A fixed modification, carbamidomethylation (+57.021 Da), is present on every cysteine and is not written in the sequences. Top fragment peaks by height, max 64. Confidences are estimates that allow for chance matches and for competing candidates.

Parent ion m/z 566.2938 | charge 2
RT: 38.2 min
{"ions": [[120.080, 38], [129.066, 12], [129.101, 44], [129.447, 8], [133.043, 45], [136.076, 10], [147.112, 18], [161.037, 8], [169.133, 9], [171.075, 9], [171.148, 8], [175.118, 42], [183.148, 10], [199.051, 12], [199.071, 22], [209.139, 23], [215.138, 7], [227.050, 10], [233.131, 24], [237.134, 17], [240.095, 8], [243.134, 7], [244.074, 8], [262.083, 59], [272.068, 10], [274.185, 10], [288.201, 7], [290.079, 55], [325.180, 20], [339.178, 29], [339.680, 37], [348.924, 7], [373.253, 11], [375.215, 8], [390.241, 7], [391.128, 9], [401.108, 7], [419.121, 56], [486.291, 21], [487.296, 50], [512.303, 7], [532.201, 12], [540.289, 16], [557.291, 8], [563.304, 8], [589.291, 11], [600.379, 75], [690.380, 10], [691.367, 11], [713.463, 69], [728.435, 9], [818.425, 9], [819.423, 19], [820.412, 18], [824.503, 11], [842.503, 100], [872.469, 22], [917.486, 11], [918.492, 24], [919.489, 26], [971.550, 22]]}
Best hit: CEELLNVVR (very high, 99%)
Chemical formula: C47H82N14O16S
Calculated mass: 1130.5754 Da
Precursor mass error: -2.1 ppm
Bond coverage: 8 of 8
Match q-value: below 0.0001
Precursor neutral mass: 1130.573 Da
Interpreted peaks:
a1: 133.043
y1: 175.118
int EL-CO: 215.138
int EL: 243.134
a2: 262.083
b2-H2O: 272.068
y2: 274.185
b2: 290.079
y3: 373.253
a3: 391.128
b3-H2O: 401.108
b3: 419.121
y4: 487.296
b4: 532.201
precursor-H2O^2: 557.291
y5: 600.379
y6: 713.463
y7: 842.503
y8: 971.550

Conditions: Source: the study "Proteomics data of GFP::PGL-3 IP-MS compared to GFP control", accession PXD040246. Sample organism: Caenorhabditis elegans. Sample details: material: embryos; treatment: heat stress (26 °C); extract: GFP-Trap immunoprecipitation. Enzyme: trypsin. Which instrument and fragmentation? Orbitrap Exploris 480 and HCD.